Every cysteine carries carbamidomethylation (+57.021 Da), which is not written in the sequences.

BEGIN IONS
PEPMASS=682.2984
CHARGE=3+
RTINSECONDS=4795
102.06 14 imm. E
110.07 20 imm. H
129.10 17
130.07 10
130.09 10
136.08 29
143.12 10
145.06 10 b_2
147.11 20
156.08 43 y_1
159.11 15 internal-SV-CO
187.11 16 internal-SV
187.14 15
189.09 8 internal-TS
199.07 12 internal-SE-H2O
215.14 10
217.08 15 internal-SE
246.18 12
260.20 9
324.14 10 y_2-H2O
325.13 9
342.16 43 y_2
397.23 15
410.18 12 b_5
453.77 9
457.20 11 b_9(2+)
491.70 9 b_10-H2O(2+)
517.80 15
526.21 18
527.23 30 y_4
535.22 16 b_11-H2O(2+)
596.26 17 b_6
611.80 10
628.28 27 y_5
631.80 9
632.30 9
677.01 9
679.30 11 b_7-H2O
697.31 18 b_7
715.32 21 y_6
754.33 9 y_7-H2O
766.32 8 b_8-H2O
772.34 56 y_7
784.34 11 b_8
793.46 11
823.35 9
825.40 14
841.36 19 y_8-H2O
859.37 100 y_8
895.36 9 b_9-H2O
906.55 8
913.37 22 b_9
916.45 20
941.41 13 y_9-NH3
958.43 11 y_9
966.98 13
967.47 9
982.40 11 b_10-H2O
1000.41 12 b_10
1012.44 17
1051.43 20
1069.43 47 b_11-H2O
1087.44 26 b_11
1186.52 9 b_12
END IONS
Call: GSAGHWTSESSVSGSTGQWH
Conf.: near certain, 99%
PTMs: none
Formula: C86H121N27O32
Monoisotopic mass: 2043.8671 Da
Error: +3.1 ppm
Share of listed intensity explained: 67%
Organism: Homo sapiens
Observed mass: 2043.873 Da
Order taken from the database: G1-S2, A3-H5, G17-Q18

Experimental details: Material from Homo sapiens was analysed. Experimental condition: material: formalin-fixed paraffin-embedded tumor tissue; clinical group: diffuse large B-cell lymphoma; mixed: patient tumor and super-SILAC cell line standard; extract: tryptic peptides, strong anion exchange fractionation. The fragmentation method was HCD.